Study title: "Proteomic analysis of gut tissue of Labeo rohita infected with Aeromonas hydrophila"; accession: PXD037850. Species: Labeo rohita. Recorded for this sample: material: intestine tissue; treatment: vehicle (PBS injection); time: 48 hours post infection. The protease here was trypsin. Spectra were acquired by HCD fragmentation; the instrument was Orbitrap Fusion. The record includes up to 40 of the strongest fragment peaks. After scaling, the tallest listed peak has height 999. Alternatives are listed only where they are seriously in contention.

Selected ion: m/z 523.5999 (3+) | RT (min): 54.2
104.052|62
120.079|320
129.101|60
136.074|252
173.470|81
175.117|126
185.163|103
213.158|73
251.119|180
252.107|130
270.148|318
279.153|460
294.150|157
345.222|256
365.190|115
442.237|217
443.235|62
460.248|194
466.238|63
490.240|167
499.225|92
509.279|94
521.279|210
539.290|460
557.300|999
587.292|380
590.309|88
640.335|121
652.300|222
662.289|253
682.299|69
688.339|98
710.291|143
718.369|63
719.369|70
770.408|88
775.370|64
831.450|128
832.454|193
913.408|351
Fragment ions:
175.117 → y1 +R
345.222 → y3 +VA
460.248 → y4 +D
557.300 → y5 +P
279.153 → y5 2+
770.408 → y8 +GGV
252.107 → b2 +NH
365.190 → b3 +L
466.238 → b4 +T
652.300 → b6 +GE
913.408 → b9 +FGG
442.237 → y4-H2O
539.290 → y5-H2O
270.148 → y5-H2O 2+
120.079 → Imm-F
Leading candidate: NHLTGEFGGVPDVAR, very strong, 99%
PTMs: none
Error: +2.3 ppm
Explained intensity: 57%
Bonds covered: 10 of 14
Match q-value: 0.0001
Order not fixed by the main ion series: N1-H2, G5-E6, V13-A14